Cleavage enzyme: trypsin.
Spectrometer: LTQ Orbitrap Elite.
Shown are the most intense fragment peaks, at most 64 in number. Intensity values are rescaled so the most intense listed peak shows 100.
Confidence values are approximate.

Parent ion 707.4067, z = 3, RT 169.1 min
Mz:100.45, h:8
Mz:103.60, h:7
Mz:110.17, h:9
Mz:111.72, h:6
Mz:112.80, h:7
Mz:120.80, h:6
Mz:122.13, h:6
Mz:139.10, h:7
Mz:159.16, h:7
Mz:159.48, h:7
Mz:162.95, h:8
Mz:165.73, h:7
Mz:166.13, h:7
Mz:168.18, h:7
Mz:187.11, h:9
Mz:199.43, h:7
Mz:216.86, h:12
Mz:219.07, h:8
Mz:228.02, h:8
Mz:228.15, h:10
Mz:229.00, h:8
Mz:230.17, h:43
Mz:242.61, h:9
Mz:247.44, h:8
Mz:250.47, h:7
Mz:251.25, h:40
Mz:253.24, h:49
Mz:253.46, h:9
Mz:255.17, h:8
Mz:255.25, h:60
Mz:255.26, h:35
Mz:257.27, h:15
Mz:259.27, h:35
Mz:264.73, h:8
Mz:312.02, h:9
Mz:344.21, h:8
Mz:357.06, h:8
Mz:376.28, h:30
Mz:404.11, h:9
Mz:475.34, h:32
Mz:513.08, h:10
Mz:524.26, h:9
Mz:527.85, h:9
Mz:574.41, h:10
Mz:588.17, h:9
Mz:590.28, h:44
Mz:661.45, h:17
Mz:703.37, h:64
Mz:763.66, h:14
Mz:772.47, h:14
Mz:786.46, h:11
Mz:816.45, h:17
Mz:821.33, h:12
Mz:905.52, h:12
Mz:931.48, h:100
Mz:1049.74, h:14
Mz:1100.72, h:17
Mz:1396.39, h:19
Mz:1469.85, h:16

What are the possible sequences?
(tmt)-NMDLLDVSTIQSVVK(tmt)
Estimated probability: 99%
Competing matches: none found

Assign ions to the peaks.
{"931.48": "b6", "703.37": "b4", "590.28": "b3", "230.17": "cleaved tag", "475.34": "y2", "376.28": "y1", "816.45": "b5", "661.45": "y4", "772.47": "y5-NH3", "574.41": "y3", "344.21": "b1"}

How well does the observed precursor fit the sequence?
The calculated m/z equals 707.4061; accordingly, the error equals +0.9 ppm.

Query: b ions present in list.
b1, b3, b4, b5 and b6.

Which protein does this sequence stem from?
Phosphonoacetaldehyde hydrolase (MGAL_10B010290, A0A8B6CX63), residues 215 to 229.

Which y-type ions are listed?
y1, y2, y3 and y4.